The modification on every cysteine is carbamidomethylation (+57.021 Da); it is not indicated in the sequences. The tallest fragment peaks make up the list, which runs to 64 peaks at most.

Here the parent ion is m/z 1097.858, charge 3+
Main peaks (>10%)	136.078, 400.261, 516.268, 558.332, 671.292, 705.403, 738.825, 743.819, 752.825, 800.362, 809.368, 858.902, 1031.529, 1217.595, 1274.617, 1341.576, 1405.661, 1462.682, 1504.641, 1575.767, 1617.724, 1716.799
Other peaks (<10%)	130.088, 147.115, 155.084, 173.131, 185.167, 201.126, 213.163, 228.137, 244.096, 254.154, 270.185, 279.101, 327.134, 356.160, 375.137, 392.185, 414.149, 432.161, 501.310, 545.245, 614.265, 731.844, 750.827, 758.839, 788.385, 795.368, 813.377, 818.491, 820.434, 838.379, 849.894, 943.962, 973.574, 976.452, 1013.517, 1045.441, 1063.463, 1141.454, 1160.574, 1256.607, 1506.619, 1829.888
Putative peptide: TVTTEHGSYSYDYLVLGMGGEPNDFGTPGVK - confident
Modified residues: none; Elemental formula: C146H215N35O50S; Backbone bonds with an ion: 19 of 30; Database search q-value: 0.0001; Protein: NADH:ubiquinone reductase (non-electrogenic) (RAK27_12665, A0AAW9KBH1); Neutral mass: 3290.552 Da
Labelled peaks:
| m/z | ion |
|---|---|
| 147.12 | y1 |
| 400.26 | y4 |
| 501.31 | y5 |
| 558.33 | y6 |
| 705.40 | y7 |
| 820.43 | y8 |
| 1031.53 | y10 |
| 516.27 | y10²⁺ |
| 1160.57 | y11 |
| 1217.60 | y12 |
| 1274.62 | y13 |
| 1405.66 | y14 |
| 1462.68 | y15 |
| 731.84 | y15²⁺ |
| 1575.77 | y16 |
| 788.39 | y16²⁺ |
| 201.13 | b2 |
| 813.38 | b8 |
| 976.45 | b9 |
| 1341.58 | b12 |
| 671.29 | b12²⁺ |
| 1504.64 | b13 |
| 752.83 | b13²⁺ |
| 1617.72 | b14 |
| 809.37 | b14²⁺ |
| 1716.80 | b15 |
| 858.90 | b15²⁺ |
| 1829.89 | b16 |
| 943.96 | b17²⁺ |
| 130.09 | y1-NH3 |
| 1013.52 | y10-H2O |
| 1256.61 | y13-H2O |
| 795.37 | b8-H2O |
| 743.82 | b13-H2O²⁺ |
| 800.36 | b14-H2O²⁺ |
| 849.89 | b15-H2O²⁺ |
| 173.13 | a2 |
| 155.08 | internal PG |
| 185.17 | internal LV-CO |
| 213.16 | internal LV |
| 244.10 | internal GGE |
| 254.15 | internal PGV |
| 270.19 | internal VLG |
| 279.10 | internal YD |
| 327.13 | internal PND |
| 375.14 | internal MGGE |
| 392.19 | internal DYL |
| 136.08 | Imm-Y |

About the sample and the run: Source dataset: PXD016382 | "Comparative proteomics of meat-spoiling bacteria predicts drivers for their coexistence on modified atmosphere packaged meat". Recorded for this sample: material: bacterial cells; medium: meat simulation medium; time: exponential growth phase. The proteins underwent trypsin digestion. Recorded with HCD fragmentation (instrument: Q Exactive HF-X).